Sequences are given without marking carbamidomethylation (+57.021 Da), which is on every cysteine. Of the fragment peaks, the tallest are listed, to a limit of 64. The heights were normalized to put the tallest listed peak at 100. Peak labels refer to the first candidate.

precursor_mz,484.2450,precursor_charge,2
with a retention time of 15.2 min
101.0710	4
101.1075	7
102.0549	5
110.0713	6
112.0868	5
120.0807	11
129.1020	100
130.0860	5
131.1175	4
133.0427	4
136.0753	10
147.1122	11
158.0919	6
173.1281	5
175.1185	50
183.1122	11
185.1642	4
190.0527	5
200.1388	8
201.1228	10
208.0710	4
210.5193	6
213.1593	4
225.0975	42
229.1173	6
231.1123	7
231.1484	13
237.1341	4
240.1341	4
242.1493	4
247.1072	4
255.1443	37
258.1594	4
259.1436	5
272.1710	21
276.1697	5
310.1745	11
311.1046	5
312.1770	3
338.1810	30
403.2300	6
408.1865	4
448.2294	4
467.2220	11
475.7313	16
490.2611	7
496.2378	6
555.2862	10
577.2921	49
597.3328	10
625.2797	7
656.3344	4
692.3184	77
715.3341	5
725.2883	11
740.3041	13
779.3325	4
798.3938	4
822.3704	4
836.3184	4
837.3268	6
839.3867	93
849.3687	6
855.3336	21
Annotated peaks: [(175.1185, "y1+ +R"), (403.2300, "y3+ +LD"), (490.2611, "y4+ +S"), (577.2921, "y5+ +S"), (692.3184, "y6+ +D"), (839.3867, "y7+ +F"), (276.1697, "b2+ +KF"), (158.0919, "y1-NH3+"), (258.1594, "b2-H2O+"), (259.1436, "b2-NH3+"), (101.1075, "a1+"), (475.7313, "p-NH3++"), (112.0868, "Imm-R-NH3"), (120.0807, "Imm-F")]
Interpretation: KFDSSLDR [0.99]
Modifications: none | Chemical formula: C41H66N12O15 | Precursor error: -1.7 ppm | Cleavages seen: 6 of 7 | Protein: peptidylprolyl isomerase (LOC116294251, A0A6P8HPY9) | Observed mass: 966.475 Da | Stretches of unproven order: L6-D7

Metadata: The biological material was derived from Actinia fragacea. Proteins were digested with trypsin. The mass spectrometer was Q Exactive HF.